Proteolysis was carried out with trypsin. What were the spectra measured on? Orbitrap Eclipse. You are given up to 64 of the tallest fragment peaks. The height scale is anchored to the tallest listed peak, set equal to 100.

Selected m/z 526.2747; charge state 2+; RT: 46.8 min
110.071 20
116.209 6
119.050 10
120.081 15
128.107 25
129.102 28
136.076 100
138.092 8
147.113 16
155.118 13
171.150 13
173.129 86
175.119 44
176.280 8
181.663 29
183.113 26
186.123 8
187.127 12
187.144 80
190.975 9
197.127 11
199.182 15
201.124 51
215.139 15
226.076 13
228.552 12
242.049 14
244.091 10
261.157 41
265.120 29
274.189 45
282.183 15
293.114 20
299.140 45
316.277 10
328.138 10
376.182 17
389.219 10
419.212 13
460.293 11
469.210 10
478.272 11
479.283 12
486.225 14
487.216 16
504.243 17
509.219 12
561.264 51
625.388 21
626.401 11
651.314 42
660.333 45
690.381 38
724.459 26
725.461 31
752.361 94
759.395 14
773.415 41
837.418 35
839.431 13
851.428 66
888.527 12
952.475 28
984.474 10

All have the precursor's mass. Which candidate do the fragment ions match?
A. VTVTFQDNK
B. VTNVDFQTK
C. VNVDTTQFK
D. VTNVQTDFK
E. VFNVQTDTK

A; VTVTFQDNK.

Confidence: confident
Ions assigned: 120.081 imm(F); 129.102 y1-H2O; 147.113 y1; 173.129 a2; 183.113 b2-H2O; 201.124 b2; 261.157 y2; 282.183 b3-H2O; 376.182 y3; 487.216 y4-NH3; 504.243 y4; 651.314 y5; 752.361 y6; 851.428 y7; 952.475 y8